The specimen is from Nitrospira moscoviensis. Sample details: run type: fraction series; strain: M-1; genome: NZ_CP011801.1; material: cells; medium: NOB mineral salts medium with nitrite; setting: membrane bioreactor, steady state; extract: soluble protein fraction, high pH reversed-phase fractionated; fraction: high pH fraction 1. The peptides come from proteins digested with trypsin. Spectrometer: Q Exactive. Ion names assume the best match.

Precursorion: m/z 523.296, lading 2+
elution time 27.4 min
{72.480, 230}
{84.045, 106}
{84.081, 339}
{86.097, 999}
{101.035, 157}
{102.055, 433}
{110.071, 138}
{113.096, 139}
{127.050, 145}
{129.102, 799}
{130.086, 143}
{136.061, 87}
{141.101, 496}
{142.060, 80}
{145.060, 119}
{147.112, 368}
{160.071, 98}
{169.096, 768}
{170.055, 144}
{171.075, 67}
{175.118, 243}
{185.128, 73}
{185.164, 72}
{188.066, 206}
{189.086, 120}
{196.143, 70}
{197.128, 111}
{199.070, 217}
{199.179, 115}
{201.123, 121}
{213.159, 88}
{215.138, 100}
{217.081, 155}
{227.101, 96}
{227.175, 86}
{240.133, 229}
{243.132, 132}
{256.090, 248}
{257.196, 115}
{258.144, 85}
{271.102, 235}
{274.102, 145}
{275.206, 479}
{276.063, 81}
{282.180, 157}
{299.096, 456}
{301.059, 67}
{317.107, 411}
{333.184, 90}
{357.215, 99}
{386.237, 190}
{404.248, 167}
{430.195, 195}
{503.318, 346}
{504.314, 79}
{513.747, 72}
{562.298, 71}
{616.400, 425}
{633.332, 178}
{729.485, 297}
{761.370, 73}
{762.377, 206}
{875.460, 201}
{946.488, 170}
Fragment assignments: y(1) +K 147.112 | y(2) +K 275.206 | y(3) +E 404.248 | y(4) +V 503.318 | y(5) +I 616.400 | y(6) +L 729.485 | b(1) +[Carbamyl]-G 101.035 | b(2) +S 188.066 | b(3) +E 317.107 | b(4) +L 430.195 | y(1)-H2O 129.102 | y(1)-NH3 130.086 | y(2)-H2O 257.196 | y(3)-H2O 386.237 | b(2)-H2O 170.055 | b(3)-H2O 299.096 | a(2) 160.071 | internal VEK 357.215 | imm. E-H2O 84.045 | imm. K-NH3 84.081 | imm. L/I 86.097 | imm. E 102.055
Proposed peptides:
* [Carbamyl]-GSELIVEKK, fairly confident
Modifications: carbamylation on the N-terminus | Chemical formula: C45H80N12O16 | Calculated monoisotopic mass: 1044.5815 Da | Backbone bonds with an ion: 8 of 8 | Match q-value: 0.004 | Source protein: Putative Nitrite oxidoreductase, cytochrome c containing membrane subunit (NITMOv2_3640, A0A0K2GHE3) | Position in protein: 191-199 | Organism: Nitrospira moscoviensis